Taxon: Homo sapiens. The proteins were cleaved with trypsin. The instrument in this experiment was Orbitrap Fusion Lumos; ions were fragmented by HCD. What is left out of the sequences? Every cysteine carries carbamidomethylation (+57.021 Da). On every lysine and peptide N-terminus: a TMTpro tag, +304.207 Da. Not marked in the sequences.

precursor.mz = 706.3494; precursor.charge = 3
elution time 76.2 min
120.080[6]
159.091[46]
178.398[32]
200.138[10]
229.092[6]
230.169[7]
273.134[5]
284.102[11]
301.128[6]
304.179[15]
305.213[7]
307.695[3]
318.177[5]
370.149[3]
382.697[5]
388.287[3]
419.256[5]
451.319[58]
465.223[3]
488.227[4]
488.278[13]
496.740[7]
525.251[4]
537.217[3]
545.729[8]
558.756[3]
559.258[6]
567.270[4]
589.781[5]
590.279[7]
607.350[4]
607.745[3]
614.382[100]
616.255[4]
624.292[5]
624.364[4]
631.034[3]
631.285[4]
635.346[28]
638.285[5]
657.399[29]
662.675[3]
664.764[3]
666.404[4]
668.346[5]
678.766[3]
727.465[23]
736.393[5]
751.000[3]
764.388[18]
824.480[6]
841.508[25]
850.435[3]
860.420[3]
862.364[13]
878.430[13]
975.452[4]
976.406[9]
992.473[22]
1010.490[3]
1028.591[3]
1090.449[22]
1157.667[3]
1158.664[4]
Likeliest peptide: GGS[Phospho]FENNWNIYK
Chance of being right: 99%
Other candidates: none in contention
PTMs: phosphorylation on S3
Chemical formula: C81[13C]14H140N19[15N]4O29P
Monoisotopic mass: 2116.0276 Da
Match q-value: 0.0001
Protein: ATP-dependent 6-phosphofructokinase, liver type (PFKL, P17858)
Measured neutral mass: 2116.026 Da
Residues whose order the peaks leave open: G1-G2, S3-E5
Marked peaks: y2 (614.382); y1 (451.319); W immonium (159.091); b4-98 (635.346); y4 (841.508); y3 (727.465); b7 (1090.449); b7-98 (992.473); b5-98 (764.388); b5 (862.364); b6-98 (878.430); b3-98 (488.278); b6 (976.406); whole tag (305.213); internal NW (301.128); y4-17 (824.480); internal NN (229.092); F immonium (120.080); internal NW-28 (273.134); b2 (419.256); y2(2+) (307.695)